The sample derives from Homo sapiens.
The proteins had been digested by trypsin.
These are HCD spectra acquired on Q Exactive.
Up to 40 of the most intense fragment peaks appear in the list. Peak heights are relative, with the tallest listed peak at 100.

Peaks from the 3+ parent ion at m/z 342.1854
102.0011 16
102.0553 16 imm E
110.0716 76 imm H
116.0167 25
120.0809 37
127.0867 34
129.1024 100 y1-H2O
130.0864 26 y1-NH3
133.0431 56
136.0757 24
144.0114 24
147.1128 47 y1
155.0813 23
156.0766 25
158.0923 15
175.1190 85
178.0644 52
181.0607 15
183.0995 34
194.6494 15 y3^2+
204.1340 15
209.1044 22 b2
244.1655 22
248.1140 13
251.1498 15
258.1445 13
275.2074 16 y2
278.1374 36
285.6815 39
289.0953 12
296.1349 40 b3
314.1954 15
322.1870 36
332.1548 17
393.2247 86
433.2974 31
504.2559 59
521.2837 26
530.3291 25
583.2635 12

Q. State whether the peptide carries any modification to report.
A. No, there is none to report.

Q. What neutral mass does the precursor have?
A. The calculation (m/z − 1.00728) × 3 returns 1023.534 Da.

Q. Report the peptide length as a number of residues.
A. 9 residues in total.

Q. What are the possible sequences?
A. HASPEDIKK [very strong, 99%]

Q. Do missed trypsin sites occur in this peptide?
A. Cleavage was missed after K8, for a total of 1.

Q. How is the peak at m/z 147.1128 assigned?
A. The ion at m/z 147.1128 is y1, corresponding to the last residue (K), charge 1+.